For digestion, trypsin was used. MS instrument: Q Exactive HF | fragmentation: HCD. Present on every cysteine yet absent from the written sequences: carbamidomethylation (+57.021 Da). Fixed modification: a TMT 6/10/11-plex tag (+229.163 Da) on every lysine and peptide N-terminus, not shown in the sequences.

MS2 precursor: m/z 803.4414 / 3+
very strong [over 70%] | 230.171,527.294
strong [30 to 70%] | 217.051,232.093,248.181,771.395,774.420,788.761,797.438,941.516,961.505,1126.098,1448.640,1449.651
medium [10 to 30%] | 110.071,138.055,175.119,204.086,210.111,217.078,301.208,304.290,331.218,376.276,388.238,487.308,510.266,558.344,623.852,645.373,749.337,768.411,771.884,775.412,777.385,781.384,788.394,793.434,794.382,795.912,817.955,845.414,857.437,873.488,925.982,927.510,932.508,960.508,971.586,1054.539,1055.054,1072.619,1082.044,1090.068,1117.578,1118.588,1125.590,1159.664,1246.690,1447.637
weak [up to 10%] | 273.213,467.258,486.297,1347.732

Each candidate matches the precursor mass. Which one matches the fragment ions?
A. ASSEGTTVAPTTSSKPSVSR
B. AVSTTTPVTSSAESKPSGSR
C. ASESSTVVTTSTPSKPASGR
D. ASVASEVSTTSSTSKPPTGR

Candidate D. Tally of matched b and y ions: 6 for A, 6 for B, 5 for C and 24 for D.

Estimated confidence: very strong, 99%
Marked peaks: 175.119 (y1) | 230.171 (intact tag) | 273.213 (a1) | 301.208 (b1) | 388.238 (b2) | 486.297 (y7(2+)) | 487.308 (b3) | 510.266 (y5-17) | 527.294 (y5) | 558.344 (b4) | 623.852 (y10(2+)) | 645.373 (b5) | 768.411 (y13(2+)) | 774.420 (b6) | 797.438 (precursor-18(3+)) | 817.955 (y14(2+)) | 873.488 (b7) | 925.982 (y16(2+)) | 932.508 (b15-18(2+)) | 941.516 (b15(2+)) | 960.508 (b8) | 961.505 (y17(2+)) | 971.586 (y7) | 1054.539 (y19(2+)) | 1072.619 (y8) | 1117.578 (b19(2+)) | 1159.664 (y9) | 1246.690 (y10) | 1347.732 (y11)